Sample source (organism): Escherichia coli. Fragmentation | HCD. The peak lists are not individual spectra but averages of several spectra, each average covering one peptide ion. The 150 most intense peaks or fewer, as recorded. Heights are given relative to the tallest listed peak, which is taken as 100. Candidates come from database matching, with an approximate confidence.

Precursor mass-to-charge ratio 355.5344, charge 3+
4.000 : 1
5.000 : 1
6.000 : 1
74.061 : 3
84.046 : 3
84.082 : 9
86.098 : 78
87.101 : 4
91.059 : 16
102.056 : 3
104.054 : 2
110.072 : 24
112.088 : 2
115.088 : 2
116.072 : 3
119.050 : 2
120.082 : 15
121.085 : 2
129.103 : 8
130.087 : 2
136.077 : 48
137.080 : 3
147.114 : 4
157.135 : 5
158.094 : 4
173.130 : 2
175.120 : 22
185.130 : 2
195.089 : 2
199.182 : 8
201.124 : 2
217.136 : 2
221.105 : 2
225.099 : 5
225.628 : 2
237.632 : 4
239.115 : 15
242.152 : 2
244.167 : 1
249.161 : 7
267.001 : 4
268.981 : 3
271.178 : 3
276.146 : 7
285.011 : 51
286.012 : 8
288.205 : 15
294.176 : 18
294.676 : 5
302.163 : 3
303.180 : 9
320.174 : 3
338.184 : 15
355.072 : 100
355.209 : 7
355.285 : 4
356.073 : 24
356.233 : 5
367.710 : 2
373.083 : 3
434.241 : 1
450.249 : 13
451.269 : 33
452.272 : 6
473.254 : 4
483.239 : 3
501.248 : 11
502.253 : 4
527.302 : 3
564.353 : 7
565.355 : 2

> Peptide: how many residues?
Its length is 8 residues.

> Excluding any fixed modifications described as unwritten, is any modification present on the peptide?
No, none.

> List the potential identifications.
HTVYLYIR
Posterior probability: 99%

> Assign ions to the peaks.
175.120  y1
288.205  y2
451.269  y3
564.353  y4
239.115  b2
338.184  b3
501.248  b4
158.094  y1-NH3
271.178  y2-NH3
434.241  y3-NH3
221.105  b2-H2O
320.174  b3-H2O
483.239  b4-H2O
473.254  a4
173.130  int. TV-CO
201.124  int. TV
74.061  immonium T
86.098  immonium L/I
110.072  immonium H
112.088  immonium R-NH3
136.077  immonium Y
87.101  immonium L/I iso1
137.080  immonium Y iso1
452.272  y3 iso1
502.253  b4 iso1
565.355  y4 iso1

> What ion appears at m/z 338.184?
Peak at m/z 338.184, assigned b3: the first 3 residues (HTV), charge 1+.

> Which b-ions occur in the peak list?
b2, b3 and b4.

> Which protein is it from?
Uncharacterized protein YheO (yheO, P64624), residues 221 to 228.